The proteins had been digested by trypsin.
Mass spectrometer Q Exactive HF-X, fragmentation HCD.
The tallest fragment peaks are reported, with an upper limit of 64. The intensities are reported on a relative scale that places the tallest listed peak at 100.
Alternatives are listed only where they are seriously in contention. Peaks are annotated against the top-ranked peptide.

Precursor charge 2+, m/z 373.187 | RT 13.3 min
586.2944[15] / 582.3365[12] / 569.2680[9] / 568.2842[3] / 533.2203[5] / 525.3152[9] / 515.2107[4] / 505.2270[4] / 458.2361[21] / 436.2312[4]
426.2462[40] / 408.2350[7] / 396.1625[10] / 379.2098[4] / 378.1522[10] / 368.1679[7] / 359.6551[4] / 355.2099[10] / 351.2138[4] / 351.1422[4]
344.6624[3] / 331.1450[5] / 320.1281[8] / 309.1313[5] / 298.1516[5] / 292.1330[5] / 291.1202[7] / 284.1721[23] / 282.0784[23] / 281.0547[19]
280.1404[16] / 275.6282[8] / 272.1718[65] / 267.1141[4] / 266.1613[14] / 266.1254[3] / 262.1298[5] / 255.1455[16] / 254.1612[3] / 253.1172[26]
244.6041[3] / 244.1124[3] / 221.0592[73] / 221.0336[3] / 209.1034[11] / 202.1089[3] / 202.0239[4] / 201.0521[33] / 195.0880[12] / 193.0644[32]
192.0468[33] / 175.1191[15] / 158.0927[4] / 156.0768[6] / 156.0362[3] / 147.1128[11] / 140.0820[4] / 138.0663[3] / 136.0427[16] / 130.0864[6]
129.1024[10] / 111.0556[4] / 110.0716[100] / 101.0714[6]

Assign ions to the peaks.
147.1128 [y1]; 284.1721 [y2]; 355.2099 [y3]; 426.2462 [y4]; 525.3152 [y5]; 582.3365 [y6]; 221.0592 [b2]; 320.1281 [b3]; 129.1024 [y1-H2O]; 130.0864 [y1-NH3]; 266.1613 [y2-H2O]; 408.2350 [y4-H2O]; 136.0427 [a1]; 193.0644 [a2]; 292.1330 [a3]; 209.1034 [internal-AH]; 280.1404 [internal-AAH]; 379.2098 [internal-VAAH]; 110.0716 [immonium H]

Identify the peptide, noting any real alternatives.
M(diox)GVAAHK - 0.90

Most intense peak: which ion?
The peak at m/z 110.0716 is immonium H: the immonium ion of histidine.

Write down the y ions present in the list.
y1, y2, y3, y4, y5 and y6.

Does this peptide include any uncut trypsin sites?
Missed cleavages: none.